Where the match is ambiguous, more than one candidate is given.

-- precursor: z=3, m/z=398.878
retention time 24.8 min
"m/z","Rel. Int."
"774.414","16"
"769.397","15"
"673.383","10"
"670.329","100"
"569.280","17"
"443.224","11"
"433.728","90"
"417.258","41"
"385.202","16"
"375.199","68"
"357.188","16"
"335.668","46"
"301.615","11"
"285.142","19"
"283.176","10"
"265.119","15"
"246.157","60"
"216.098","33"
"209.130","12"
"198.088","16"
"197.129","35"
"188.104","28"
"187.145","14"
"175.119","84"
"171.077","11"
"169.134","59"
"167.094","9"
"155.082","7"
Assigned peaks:
  175.119 y1 +R
  246.157 y2 +A
  375.199 y3 +E
  188.104 y3^2
  569.280 y4 +H[+57.0215]
  285.142 y4^2
  670.329 y5 +T
  335.668 y5^2
  769.397 y6 +V
  385.202 y6^2
  433.728 y7^2 +P
  216.098 b2 +NT
  357.188 y3-H2O
  198.088 b2-H2O
  169.134 int PV-CO
  197.129 int PV
Proposed sequence: NTIPVTH[+57.0215]EAR [90%]
Mods: carbamidomethylation on H7 | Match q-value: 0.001 | From protein: Pyruvate dehydrogenase E1 component (aceE, Q59637) | Species: Pseudomonas aeruginosa | Precursor neutral mass: 1193.612 Da | Order not shown by the fragments: N1-T2

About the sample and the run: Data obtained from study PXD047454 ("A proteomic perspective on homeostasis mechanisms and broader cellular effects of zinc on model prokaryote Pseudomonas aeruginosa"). The sample analysed here came from Pseudomonas aeruginosa PAO1. Proteomic study of how zinc availability affects Pseudomonas aeruginosa, comparing cultures grown in M9 minimal medium with or without 14.2 µM added Zn2+. Strain MPAO1 and a cntM knockout unable to make the zinc-complexing metabolite pseudopaline were used, with biological triplicates analysed by both DDA and DIA. Recorded for this sample: material: cells; medium: M9 minimal medium; time: 16 h (mid-log phase). The digesting enzyme was trypsin. Instrument of acquisition: Q Exactive.